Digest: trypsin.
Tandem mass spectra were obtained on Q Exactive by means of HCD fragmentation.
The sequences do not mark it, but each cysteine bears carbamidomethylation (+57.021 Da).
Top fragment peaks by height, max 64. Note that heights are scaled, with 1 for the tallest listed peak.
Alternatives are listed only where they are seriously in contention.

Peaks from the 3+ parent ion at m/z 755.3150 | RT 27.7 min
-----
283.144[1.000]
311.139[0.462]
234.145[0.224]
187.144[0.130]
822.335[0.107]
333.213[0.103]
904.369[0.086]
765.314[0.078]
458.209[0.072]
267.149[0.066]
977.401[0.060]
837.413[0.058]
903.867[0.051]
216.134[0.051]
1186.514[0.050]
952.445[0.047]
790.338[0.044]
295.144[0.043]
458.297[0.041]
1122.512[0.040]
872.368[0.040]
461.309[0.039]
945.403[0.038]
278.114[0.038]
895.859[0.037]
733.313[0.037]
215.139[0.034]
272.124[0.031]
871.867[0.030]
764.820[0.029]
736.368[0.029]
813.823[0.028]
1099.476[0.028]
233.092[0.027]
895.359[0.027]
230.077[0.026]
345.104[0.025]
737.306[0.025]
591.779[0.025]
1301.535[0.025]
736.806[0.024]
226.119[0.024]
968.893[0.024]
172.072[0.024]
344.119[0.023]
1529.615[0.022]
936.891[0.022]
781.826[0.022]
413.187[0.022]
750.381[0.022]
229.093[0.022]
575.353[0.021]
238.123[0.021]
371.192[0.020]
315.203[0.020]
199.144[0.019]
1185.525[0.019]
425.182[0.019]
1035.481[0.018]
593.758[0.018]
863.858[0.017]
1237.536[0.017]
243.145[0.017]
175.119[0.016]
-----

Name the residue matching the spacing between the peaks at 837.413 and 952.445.
For a gap of 115.032, the match is aspartate (D), with residue mass 115.027.

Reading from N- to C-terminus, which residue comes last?
That is lysine (K).

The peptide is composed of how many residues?
The peptide has 19 residues.

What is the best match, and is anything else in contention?
YFFYNGGNDSM[Oxidation]DTCN[Deamidated]KVSK (0.98)

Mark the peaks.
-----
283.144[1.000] a2
311.139[0.462] b2
234.145[0.224] y2
187.144[0.130] ?
822.335[0.107] y15^2
333.213[0.103] y3
904.369[0.086] y16^2 M+1
765.314[0.078] y14^2
458.209[0.072] b3
267.149[0.066] int FF-28
977.401[0.060] y17^2
837.413[0.058] y7
903.867[0.051] y16^2
216.134[0.051] y2-18
1186.514[0.050] y10
952.445[0.047] y8
790.338[0.044] y15-64^2
295.144[0.043] int FF
458.297[0.041] ?
1122.512[0.040] y10-64
872.368[0.040] y16-64^2 M+1
461.309[0.039] y4
945.403[0.038] y17-64^2
278.114[0.038] int YN
895.859[0.037] y16-17^2 M+1
733.313[0.037] y14-64^2
215.139[0.034] ?
272.124[0.031] ?
871.867[0.030] y16-64^2
764.820[0.029] ?
736.368[0.029] y6
813.823[0.028] y15-17^2
1099.476[0.028] y9
233.092[0.027] ?
895.359[0.027] y16-17^2
230.077[0.026] int ND
345.104[0.025] ?
737.306[0.025] y13^2 M+1
591.779[0.025] ?
1301.535[0.025] y11
736.806[0.024] y13^2
226.119[0.024] ?
968.893[0.024] y17-17^2
172.072[0.024] int NG
344.119[0.023] int GGND
1529.615[0.022] y14
936.891[0.022] ?
781.826[0.022] ?
413.187[0.022] ?
750.381[0.022] ?
229.093[0.022] int NGG
575.353[0.021] ?
238.123[0.021] ?
371.192[0.020] ?
315.203[0.020] y3-18
199.144[0.019] ?
1185.525[0.019] ?
425.182[0.019] int FYN
1035.481[0.018] y9-64
593.758[0.018] y10^2
863.858[0.017] ?
1237.536[0.017] y11-64
243.145[0.017] ?
175.119[0.016] ?
-----

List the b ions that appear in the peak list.
b2 and b3.

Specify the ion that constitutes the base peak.
m/z 283.144 represents a2, namely the first 2 residues (YF), charge 1+, minus CO.

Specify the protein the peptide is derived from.
Pyrophosphate--fructose 6-phosphate 1-phosphotransferase (pfp, A3DCA6, Acetivibrio thermocellus), residues 108 to 126 (shared; other genes: 1).